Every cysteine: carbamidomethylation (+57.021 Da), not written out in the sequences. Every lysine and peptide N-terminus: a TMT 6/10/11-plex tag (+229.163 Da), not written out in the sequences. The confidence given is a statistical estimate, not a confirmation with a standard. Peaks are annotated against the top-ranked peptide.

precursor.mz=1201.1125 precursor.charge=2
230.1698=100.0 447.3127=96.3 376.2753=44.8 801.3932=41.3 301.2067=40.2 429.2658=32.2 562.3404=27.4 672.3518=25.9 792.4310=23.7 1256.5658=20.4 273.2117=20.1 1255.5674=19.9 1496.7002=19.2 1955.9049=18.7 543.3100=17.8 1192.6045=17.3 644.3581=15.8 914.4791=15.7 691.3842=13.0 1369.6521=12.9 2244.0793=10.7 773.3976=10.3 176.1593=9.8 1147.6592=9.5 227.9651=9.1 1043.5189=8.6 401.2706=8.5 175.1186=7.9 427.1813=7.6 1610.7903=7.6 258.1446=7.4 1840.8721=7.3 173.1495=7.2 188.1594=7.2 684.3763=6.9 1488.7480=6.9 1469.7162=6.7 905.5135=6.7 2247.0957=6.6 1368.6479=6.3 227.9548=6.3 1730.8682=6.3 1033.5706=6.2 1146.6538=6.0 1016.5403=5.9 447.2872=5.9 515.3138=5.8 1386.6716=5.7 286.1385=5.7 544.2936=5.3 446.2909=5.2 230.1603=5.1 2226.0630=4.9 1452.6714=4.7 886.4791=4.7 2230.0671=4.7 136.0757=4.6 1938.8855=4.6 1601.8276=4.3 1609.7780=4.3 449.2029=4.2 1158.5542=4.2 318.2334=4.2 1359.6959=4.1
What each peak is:
| m/z | ion |
|---|---|
| 376.2753 | y1 |
| 447.3127 | y2 |
| 562.3404 | y3 |
| 691.3842 | y4 |
| 792.4310 | y5 |
| 905.5135 | y6 |
| 1033.5706 | y7 |
| 1146.6538 | y8 |
| 301.2067 | b1 |
| 429.2658 | b2 |
| 543.3100 | b3 |
| 672.3518 | b4 |
| 801.3932 | b5 |
| 914.4791 | b6 |
| 1043.5189 | b7 |
| 1158.5542 | b8 |
| 1255.5674 | b9 |
| 1368.6479 | b10 |
| 1496.7002 | b11 |
| 1609.7780 | b12 |
| 1016.5403 | y7-NH3 |
| 273.2117 | a1 |
| 401.2706 | a2 |
| 515.3138 | a3 |
| 644.3581 | a4 |
| 773.3976 | a5 |
| 886.4791 | a6 |
| 1192.6045 | parent-NH3++ |
| 230.1698 | tag ion |
| 1256.5658 | b9 M+1 |
| 1610.7903 | b12 M+1 |
Best match: AQNEELEDD(-18.01)LQLTEDAK, 85%
Modifications: dehydration on D9; Calculated mass: 2400.2062 Da; Precursor error: +1.8 ppm; Protein match: Myosin heavy chain, non-muscle (zip, Q99323); Location: 1630-1646; Organism: Drosophila melanogaster; Precursor neutral mass: 2400.210 Da; Residues the ladder does not order: none

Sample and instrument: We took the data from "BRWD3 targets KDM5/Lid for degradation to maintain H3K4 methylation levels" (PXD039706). The sample analysed here came from Drosophila melanogaster. Sample conditions: material: embryos; time: 18-24 h after egg laying; extract: anti-HA immunoprecipitation; mixed conditions: BRWD3-HA IP and Oregon-R control IP, 3 replicates each. Digestion enzyme: trypsin. Instrument used: Orbitrap Fusion. Fragmentation used: HCD.